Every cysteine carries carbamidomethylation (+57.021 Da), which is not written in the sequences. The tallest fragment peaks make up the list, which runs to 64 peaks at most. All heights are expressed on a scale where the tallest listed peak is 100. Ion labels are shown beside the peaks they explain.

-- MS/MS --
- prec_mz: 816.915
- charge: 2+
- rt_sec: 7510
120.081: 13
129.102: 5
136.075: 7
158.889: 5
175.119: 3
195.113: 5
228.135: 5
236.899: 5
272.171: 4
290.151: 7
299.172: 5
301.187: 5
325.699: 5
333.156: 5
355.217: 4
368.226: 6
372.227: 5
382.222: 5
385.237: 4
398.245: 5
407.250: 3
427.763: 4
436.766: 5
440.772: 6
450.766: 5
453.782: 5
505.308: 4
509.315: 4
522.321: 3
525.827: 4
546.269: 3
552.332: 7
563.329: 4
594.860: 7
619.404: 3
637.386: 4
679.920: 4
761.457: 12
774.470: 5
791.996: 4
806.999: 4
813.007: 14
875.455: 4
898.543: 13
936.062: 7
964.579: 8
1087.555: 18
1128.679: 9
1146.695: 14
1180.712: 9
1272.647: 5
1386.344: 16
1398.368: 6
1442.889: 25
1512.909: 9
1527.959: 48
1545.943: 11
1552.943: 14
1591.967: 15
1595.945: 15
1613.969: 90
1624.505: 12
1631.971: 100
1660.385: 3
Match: no confident match

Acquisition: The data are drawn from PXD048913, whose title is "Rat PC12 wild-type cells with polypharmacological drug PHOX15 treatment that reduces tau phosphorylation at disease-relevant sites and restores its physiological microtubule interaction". Species of origin: Rattus norvegicus. Proteolysis was carried out with trypsin. The instrument was Q Exactive.